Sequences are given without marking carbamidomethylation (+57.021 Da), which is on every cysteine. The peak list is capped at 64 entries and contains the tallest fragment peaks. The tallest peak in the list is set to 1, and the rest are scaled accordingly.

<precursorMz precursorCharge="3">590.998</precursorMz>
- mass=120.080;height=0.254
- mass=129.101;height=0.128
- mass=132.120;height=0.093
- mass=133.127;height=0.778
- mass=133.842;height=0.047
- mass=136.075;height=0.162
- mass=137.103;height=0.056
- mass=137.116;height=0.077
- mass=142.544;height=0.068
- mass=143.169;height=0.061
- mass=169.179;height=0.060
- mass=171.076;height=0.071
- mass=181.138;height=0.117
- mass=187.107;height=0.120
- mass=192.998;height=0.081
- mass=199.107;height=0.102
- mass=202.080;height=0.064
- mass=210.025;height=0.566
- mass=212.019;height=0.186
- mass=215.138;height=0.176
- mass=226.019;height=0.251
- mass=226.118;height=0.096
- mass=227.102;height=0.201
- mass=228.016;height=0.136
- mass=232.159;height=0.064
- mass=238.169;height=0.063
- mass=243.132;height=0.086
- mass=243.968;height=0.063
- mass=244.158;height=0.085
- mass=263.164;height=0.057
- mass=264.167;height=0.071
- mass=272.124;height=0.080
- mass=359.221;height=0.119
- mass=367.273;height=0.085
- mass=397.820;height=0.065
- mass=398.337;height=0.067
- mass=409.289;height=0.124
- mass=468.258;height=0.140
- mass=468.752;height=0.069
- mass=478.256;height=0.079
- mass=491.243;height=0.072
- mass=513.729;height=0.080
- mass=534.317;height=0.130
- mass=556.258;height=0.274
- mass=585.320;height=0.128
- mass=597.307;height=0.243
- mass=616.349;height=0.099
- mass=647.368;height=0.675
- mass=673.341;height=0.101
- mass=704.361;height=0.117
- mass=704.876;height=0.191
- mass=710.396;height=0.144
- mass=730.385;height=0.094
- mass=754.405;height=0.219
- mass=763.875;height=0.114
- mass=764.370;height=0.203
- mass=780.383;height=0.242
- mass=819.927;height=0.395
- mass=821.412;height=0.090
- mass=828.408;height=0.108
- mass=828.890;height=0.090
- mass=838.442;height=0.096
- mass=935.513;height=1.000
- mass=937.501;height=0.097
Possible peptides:
1) K(+4)MVDPEK(+4)PQLGMIDR(+6) | near certain, 99%
Bond coverage: 11 of 14; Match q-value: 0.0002; Protein's organism: Homo sapiens; Measured neutral mass: 1769.972 Da; Order taken from the database: P5-E6, M12-D14
Peak identities: 181.138 is y1 | 264.167 is b2 | 359.221 is PEK(+4) internal | 468.258 is y8++ | 478.256 is b4 | 534.317 is y9++ | 585.320 is p-NH3+++ | 597.307 is y5 | 616.349 is b11++ | 647.368 is y11++ | 704.361 is b6 | 704.876 is y12++ | 710.396 is y6 | 754.405 is y13++ | 819.927 is y14++ | 838.442 is y7 | 935.513 is y8

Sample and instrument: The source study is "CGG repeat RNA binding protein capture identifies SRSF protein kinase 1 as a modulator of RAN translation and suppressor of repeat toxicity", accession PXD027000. The sample is from Homo sapiens. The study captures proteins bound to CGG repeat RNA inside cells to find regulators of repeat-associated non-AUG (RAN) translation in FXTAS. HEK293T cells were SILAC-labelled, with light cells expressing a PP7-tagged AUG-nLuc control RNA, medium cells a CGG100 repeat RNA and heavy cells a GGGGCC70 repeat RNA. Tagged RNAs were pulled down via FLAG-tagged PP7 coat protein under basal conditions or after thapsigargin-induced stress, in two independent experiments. Sample conditions: strain: HEK293T; material: cells; extract: FLAG pull-down of PP7-tagged RNA. Digestion enzyme: trypsin. How were the spectra acquired? On Orbitrap Fusion, using HCD.